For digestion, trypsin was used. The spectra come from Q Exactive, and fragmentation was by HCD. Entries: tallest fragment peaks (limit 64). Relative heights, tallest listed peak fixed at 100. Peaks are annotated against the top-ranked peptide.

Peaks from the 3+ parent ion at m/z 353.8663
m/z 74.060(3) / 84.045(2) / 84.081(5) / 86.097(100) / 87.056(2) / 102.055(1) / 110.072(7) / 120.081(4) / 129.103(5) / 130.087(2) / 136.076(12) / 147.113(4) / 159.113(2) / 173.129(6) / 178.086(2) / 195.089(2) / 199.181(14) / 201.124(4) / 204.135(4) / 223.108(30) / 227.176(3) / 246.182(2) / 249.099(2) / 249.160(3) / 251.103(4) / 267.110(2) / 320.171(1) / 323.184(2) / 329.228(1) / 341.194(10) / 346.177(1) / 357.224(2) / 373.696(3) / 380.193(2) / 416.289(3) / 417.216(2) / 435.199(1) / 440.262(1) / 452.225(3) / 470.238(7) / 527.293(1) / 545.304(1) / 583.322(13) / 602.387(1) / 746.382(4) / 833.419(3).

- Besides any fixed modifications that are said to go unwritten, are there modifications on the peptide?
  Negative.

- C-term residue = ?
  That is lysine (K).

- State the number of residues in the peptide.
  Peptide length = 9 residues.

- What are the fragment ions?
  y1 +K = 147.113; y1(2+) = 74.060; y2 +G = 204.135; y3 +H = 341.194; y4 +E = 470.238; y5 +I = 583.322; y6 +Y = 746.382; y6(2+) = 373.696; y7 +S = 833.419; y7(2+) = 417.216; b2 +IL = 227.176; y1-18 = 129.103; y1-17 = 130.087; y3-18 = 323.184; y4-18 = 452.225; a2 = 199.181; int. LS-28 = 173.129; int. HG = 195.089; int. LS = 201.124; int. SY-28 = 223.108; int. EH-18 = 249.099; int. SY = 251.103; int. EH = 267.110; int. IEH = 380.193; Imm-E-18 = 84.045; Imm-K-17 = 84.081; Imm-L/I = 86.097; Imm-E = 102.055; Imm-H = 110.072; Imm-Y = 136.076

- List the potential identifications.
  1. ILSYIEHGK (prob. 0.99)

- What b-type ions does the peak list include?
  b2.

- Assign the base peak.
  The signal at m/z 86.097 corresponds to Imm-L/I, namely the immonium ion of leucine or isoleucine.